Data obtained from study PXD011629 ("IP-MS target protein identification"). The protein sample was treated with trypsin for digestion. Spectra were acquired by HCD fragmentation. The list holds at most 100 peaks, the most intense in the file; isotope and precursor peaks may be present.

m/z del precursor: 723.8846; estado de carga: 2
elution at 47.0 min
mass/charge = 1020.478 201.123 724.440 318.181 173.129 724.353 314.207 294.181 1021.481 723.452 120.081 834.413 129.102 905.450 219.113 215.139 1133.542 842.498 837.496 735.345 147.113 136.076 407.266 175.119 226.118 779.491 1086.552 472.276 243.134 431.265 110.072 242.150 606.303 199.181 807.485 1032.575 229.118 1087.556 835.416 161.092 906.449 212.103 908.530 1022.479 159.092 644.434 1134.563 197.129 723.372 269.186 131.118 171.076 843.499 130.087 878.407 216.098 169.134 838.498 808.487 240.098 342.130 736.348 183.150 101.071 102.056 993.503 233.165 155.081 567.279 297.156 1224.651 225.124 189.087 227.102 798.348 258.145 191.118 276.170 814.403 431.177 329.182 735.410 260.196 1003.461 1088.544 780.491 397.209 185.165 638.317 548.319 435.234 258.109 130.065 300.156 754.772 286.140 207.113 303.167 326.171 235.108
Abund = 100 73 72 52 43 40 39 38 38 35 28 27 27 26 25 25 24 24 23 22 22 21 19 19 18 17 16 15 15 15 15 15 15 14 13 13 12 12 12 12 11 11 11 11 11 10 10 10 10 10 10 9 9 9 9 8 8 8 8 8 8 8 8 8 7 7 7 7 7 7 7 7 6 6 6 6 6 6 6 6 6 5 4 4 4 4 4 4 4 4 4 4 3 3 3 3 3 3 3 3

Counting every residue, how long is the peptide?
Its length is 13 residues.

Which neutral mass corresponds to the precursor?
1445.755 Da = 2 × (m/z − 1.00728).

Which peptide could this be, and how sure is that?
SLLIN[Deamidated]AVEASC[Carbamidomethyl]IR
Confidence in the match: 99%
Lower-ranked matches: none in contention

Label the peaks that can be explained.
102.056 = immonium E | 173.129 = a2 | 175.119 = y1 | 201.123 = b2 | 286.140 = int N[Deamidated]AV | 300.156 = int IN[Deamidated]A | 314.207 = b3 | 567.279 = y10++ | 606.303 = y5 | 735.345 = y6 | 736.348 = y6 13C | 834.413 = y7 | 835.416 = y7 13C | 905.450 = y8 | 906.449 = y8 13C | 1003.461 = y9-NH3 | 1020.478 = y9 | 1021.481 = y9 13C | 1022.479 = y9 13C2

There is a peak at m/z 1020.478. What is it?
m/z 1020.478 is assigned as y9, that is, the last 9 residues (NAVEASCIR), charge 1+.

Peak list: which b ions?
b2 and b3.